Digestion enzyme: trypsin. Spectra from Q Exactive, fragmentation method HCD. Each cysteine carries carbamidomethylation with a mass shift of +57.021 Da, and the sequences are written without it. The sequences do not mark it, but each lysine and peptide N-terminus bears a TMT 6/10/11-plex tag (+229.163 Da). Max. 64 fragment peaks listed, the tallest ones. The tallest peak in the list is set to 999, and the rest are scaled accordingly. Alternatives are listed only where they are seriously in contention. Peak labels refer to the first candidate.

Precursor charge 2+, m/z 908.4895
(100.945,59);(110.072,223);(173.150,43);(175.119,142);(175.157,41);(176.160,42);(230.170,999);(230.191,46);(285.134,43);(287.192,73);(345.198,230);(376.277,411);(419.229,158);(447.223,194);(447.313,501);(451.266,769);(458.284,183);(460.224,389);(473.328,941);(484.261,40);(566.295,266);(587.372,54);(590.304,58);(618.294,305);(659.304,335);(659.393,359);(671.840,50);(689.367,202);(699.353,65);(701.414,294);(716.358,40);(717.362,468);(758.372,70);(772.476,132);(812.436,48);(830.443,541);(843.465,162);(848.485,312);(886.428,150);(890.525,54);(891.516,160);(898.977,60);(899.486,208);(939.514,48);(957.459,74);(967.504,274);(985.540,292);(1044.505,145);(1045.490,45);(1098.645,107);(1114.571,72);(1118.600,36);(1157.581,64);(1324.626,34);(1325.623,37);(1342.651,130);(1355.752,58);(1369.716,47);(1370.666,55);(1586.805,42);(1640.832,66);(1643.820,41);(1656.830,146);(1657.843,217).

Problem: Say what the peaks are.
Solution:
376.277	y1 +K
447.313	y2 +A
659.393	y4 +PD
772.476	y5 +L
287.192	b1 +G
447.223	b2 +C
659.304	b4 +PD
758.372	b5 +V
886.428	b6 +Q
957.459	b7 +A
1044.505	b8 +S
1157.581	b9 +L
419.229	a2
899.486	parent-H2O++
230.170	tag ion

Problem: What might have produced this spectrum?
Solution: GCPDVQASLPDAK [almost certain]

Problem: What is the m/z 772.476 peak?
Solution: m/z 772.476 = y5; the last 5 residues (LPDAK), charge 1+.

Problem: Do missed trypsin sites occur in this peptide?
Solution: It has none.

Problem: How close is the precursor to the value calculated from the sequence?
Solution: By calculation the m/z is 908.4874, which means an error of +2.3 ppm.

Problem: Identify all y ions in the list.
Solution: y1, y2, y4 and y5.